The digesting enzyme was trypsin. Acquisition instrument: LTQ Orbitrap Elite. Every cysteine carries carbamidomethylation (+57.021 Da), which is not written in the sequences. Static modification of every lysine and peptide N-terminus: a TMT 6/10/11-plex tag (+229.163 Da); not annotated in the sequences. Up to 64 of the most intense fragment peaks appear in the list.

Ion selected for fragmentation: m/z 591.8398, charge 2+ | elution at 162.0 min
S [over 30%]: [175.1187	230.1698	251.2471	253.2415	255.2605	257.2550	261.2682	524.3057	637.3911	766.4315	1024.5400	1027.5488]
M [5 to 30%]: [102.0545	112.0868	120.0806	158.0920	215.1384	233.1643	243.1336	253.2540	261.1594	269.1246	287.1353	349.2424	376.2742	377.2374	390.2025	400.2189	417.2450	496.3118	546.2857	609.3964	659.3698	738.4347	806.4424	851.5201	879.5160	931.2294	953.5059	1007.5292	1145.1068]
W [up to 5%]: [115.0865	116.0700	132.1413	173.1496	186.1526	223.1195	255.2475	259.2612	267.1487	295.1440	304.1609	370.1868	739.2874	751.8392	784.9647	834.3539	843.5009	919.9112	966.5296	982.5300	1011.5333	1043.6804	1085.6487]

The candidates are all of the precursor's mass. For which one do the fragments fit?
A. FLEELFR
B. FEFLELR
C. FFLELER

FFLELER, listed as C.

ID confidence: very strong
Fragment matches: 102.0545: imm(E), 112.0868: imm(R-NH3), 120.0806: imm(F), 158.0920: y1-NH3, 175.1187: y1, 230.1698: tag ion, 287.1353: y2-NH3, 304.1609: y2, 349.2424: a1, 377.2374: b1, 390.2025: internal FLE, 400.2189: y3-NH3, 417.2450: y3, 496.3118: a2, 524.3057: b2, 546.2857: y4, 609.3964: a3, 637.3911: b3, 659.3698: y5, 738.4347: a4, 766.4315: b4, 806.4424: y6, 851.5201: a5, 879.5160: b5